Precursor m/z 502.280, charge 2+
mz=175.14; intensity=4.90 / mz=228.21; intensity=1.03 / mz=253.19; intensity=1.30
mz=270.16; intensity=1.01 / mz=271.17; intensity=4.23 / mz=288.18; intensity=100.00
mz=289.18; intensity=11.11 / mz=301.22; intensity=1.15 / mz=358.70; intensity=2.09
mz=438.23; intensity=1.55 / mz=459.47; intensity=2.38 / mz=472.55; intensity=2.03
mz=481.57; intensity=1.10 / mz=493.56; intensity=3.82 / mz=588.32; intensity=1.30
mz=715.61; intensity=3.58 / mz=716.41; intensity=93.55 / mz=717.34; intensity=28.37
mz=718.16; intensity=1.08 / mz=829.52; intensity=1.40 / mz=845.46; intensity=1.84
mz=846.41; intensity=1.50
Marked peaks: 175.14 is y(1) +R, 288.18 is y(2) +L, 301.22 is b(1) +(+229.16)-A, 716.41 is b(5), 829.52 is b(6) +L, 271.17 is y(2)-NH3, 493.56 is parent-H2O^2+, 717.34 is b(5) M+1
Proposed sequence: (+229.16)-AGGDWLR
Chance of being right: 75%
Also possible: (+229.16)-AGGWDLR (10%)
These differ by one swap of neighbours.

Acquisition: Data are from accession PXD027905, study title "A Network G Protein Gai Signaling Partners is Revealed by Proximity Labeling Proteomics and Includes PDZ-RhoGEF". Taxon: Homo sapiens. The digest was prepared with trypsin. Mass spectrometer Orbitrap Fusion, fragmentation CID. Fragment masses are of low resolution, good to about 0.5 m/z.